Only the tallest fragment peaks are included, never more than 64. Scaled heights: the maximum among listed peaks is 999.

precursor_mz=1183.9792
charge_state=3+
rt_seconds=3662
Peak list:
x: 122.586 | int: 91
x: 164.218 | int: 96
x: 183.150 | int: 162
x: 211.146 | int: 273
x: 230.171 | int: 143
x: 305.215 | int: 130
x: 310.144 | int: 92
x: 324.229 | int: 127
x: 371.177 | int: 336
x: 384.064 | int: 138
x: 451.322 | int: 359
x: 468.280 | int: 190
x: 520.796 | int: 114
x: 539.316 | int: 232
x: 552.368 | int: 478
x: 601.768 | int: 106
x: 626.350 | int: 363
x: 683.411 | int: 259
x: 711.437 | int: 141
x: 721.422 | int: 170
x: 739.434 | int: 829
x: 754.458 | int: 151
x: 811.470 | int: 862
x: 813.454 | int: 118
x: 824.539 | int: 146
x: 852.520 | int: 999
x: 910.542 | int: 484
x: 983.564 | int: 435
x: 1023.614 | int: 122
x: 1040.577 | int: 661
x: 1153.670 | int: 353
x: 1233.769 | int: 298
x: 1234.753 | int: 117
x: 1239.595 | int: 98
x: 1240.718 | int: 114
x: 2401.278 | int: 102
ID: (tmtpro)-YASILMGISDGVGTLSGMVC(cam)PIIVGAMTK(tmtpro)
Match confidence: 0.99
Runners-up: -
Modifications: a TMTpro tag on the N-terminus, carbamidomethylation on C20 and a TMTpro tag on K29
Theoretical neutral mass: 3548.8976 Da
Precursor error: +5.1 ppm
Intensity explained: 85%
Protein match: Vesicular glutamate transporter 2 (Slc17a6, Q8BLE7)
Residues: 441-469
Taxon: Mus musculus
Neutral mass: 3548.916 Da
Order not shown by the fragments: S9-C20, P21-I22
Fragment matches: [(183.150, "internal PI-CO"), (211.146, "internal PI"), (305.215, "tag ion"), (324.229, "internal PII"), (371.177, "internal C(cam)PI"), (451.322, "y1"), (468.280, "b1"), (539.316, "b2"), (552.368, "y2"), (626.350, "b3"), (683.411, "y3"), (711.437, "a4"), (721.422, "b4-H2O"), (739.434, "b4"), (754.458, "y4"), (811.470, "y5"), (852.520, "b5"), (910.542, "y6"), (983.564, "b6"), (1023.614, "y7"), (1040.577, "b7"), (1153.670, "b8"), (1233.769, "y9")]

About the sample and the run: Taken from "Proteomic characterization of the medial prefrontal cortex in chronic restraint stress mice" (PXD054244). Organism: Mus musculus. Experimental condition: material: medial prefrontal cortex. Proteolysis: trypsin. Mass spectrometer: Orbitrap Fusion Lumos.